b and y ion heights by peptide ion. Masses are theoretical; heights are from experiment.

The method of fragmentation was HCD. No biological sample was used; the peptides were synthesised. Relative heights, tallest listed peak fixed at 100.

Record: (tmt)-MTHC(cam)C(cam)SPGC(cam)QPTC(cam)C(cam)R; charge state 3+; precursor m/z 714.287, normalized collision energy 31
1135.444; 100 <y9>
693.281; 89 <y5>
568.226; 46 <y9²⁺>
1006.411; 32 <b6>
599.317; 26 <b3>
1038.391; 26 <y8>
503.709; 25 <b6²⁺>
1222.476; 24 <y10>
460.193; 22 <b5²⁺>
724.791; 20 <b10²⁺>
380.178; 17 <b4²⁺>
821.339; 17 <y6>
580.746; 16 <b8²⁺>
660.761; 14 <b9²⁺>
981.370; 14 <y7>
759.348; 11 <b4>
919.379; 11 <b5>
1382.507; 8 <y11>
347.144; 7 <y5²⁺>
175.119; 5 <y1>
462.258; 5 <b2>
495.180; 5 <y3>
300.162; 4 <b3²⁺>
335.150; 4 <y2>

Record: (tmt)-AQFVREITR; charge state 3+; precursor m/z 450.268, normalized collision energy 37
429.266; 100 <b2>
576.334; 70 <b3>
175.119; 68 <y1>
518.293; 41 <y4>
480.777; 34 <b6²⁺>
301.207; 23 <b1>
389.251; 22 <y3>
587.843; 17 <b8²⁺>
416.256; 16 <b5²⁺>
537.319; 15 <b7²⁺>
675.403; 15 <b4>
276.167; 12 <y2>
524.799; 11 <y8²⁺>
460.769; 5 <y7²⁺>
674.394; 4 <y5>
387.235; 3 <y6²⁺>

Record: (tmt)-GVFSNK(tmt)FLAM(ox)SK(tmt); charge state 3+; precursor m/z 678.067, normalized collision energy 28
676.411; 100 <b8²⁺>
711.929; 55 <b9²⁺>
619.869; 54 <b7²⁺>
546.334; 43 <b6²⁺>
620.361; 33 <b4>
681.380; 31 <y4>
386.260; 24 <b2>
463.308; 20 <y2>
376.276; 19 <y1>
823.971; 18 <y10²⁺>
610.343; 14 <y3>
649.899; 14 <y7²⁺>
785.447; 13 <b10²⁺>
734.403; 12 <b5>
794.464; 11 <y5>
287.192; 9 <b1>
533.328; 8 <b3>
750.436; 8 <y9²⁺>
828.963; 7 <b11²⁺>
706.920; 6 <y8²⁺>

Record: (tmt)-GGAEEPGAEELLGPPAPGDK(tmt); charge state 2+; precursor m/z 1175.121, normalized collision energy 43
645.377; 100 <y4>
673.335; 70 <b5>
376.276; 69 <y1>
544.293; 58 <b4>
415.250; 27 <b3>
1156.532; 24 <b10>
910.520; 17 <y7>
344.213; 16 <b2>
1027.489; 15 <b9>
813.467; 13 <y6>
827.410; 12 <b7>
898.447; 12 <b8>
287.192; 9 <b1>
716.414; 8 <y5>
967.541; 8 <y8>
1269.616; 8 <b11>
548.324; 7 <y3>
770.388; 6 <b6>
1382.700; 4 <b12>
1439.722; 3 <b13>
1080.625; 2 <y9>

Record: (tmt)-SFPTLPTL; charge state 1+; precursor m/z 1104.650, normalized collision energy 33
775.455; 100 <b5>
464.271; 88 <b2>
662.371; 85 <b4>
317.202; 39 <b1>
330.202; 31 <y3>
641.387; 11 <y6>
973.556; 10 <b7>
561.323; 7 <b3>
788.455; 6 <y7>

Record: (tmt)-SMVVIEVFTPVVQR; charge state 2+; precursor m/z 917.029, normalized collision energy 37
547.311; 100 <b3>
646.380; 91 <b4>
448.243; 79 <b2>
888.506; 69 <b6>
1187.678; 50 <y10>
317.202; 49 <b1>
1286.747; 46 <y11>
175.119; 41 <y1>
1074.594; 41 <y9>
759.464; 39 <b5>
945.552; 36 <y8>
987.575; 33 <b7>
598.367; 26 <y5>
846.483; 25 <y7>
1385.815; 20 <y12>
1516.856; 14 <y13>
1134.643; 13 <b8>
1235.691; 12 <b9>
699.415; 11 <y6>
303.178; 8 <y2>
402.246; 7 <y3>
1658.939; 5 <b13>
643.877; 1 <y11²⁺>
1431.812; 1 <b11>

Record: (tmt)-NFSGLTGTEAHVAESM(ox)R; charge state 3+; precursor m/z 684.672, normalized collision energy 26
672.841; 100 <b11²⁺>
609.266; 94 <y5>
708.334; 65 <y6>
722.375; 56 <b12²⁺>
1207.616; 53 <b10>
423.200; 47 <y7²⁺>
748.419; 44 <b5>
175.119; 35 <y1>
845.393; 35 <y7>
635.335; 32 <b4>
458.719; 26 <y8²⁺>
849.467; 26 <b6>
1136.578; 26 <b9>
709.341; 21 <y13²⁺>
757.894; 21 <b13²⁺>
822.415; 21 <b14²⁺>
916.431; 21 <y8>
538.229; 18 <y4>
906.488; 18 <b7>
409.186; 15 <y3>
1007.536; 9 <b8>
344.213; 6 <b1>
602.275; 6 <y11²⁺>

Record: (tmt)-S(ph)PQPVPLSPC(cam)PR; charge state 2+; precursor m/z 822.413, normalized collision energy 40
1022.545; 100 <y9>
826.424; 82 <y7>
1247.656; 80 <y11>
397.169; 73 <b1>
529.255; 41 <y4>
272.172; 37 <y2>
175.119; 35 <y1>
616.287; 31 <y5>
622.280; 18 <b3>
925.492; 9 <y8>
818.401; 8 <b5>
1150.604; 8 <y10>
413.716; 7 <y7²⁺>
432.202; 7 <y3>

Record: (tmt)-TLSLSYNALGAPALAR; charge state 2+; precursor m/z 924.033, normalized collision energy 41
331.218; 100 <b1>
531.334; 69 <b3>
175.119; 68 <y1>
731.450; 48 <b5>
444.302; 47 <b2>
430.277; 45 <y4>
527.330; 35 <y5>
644.418; 32 <b4>
1008.556; 27 <b7>
1079.593; 22 <b8>
1203.648; 21 <y12>
655.389; 20 <y7>
894.513; 14 <b6>
1116.616; 14 <y11>
768.473; 13 <y8>
839.510; 13 <y9>
1403.764; 13 <y14>
953.553; 12 <y10>
246.156; 10 <y2>
1316.732; 10 <y13>
598.367; 9 <y6>
1249.699; 7 <b10>
1516.848; 7 <y15>
359.240; 6 <y3>
1192.677; 5 <b9>
1320.736; 3 <b11>

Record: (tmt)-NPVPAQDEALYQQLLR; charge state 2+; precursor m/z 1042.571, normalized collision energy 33
344.213; 100 <b1>
540.334; 92 <b3>
1544.807; 80 <y13>
441.266; 34 <b2>
1133.631; 24 <y9>
1740.928; 23 <y15>
772.907; 15 <y13²⁺>
175.119; 14 <y1>
951.510; 10 <b7>
1004.589; 9 <y8>
1248.658; 9 <y10>
657.404; 6 <y5>
820.468; 6 <y6>
933.552; 6 <y7>
1151.589; 6 <b9>
1264.673; 6 <b10>
1376.717; 6 <y11>
1447.754; 6 <y12>
708.424; 5 <b5>
836.483; 5 <b6>
401.287; 4 <y3>
529.346; 4 <y4>
288.203; 3 <y2>
1427.737; 3 <b11>

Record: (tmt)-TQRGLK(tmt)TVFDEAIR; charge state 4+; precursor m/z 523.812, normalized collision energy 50
175.119; 100 <y1>
488.283; 54 <y4>
359.240; 29 <y3>
535.656; 24 <b10³⁺>
331.218; 20 <b1>
459.276; 18 <b2>
750.378; 14 <y6>
603.310; 13 <y5>
785.483; 8 <b5>
288.203; 7 <y2>
308.192; 5 <b3²⁺>
802.980; 5 <b10²⁺>
849.446; 5 <y7>
950.494; 5 <y8>
415.268; 4 <b7³⁺>
448.291; 4 <b8³⁺>
571.874; 4 <b6²⁺>
497.313; 3 <b9³⁺>
336.703; 2 <b4²⁺>
545.324; 2 <y12³⁺>
578.670; 2 <b11³⁺>
615.378; 2 <b3>
622.398; 2 <b7²⁺>
739.432; 2 <y11²⁺>
640.044; 1 <b13³⁺>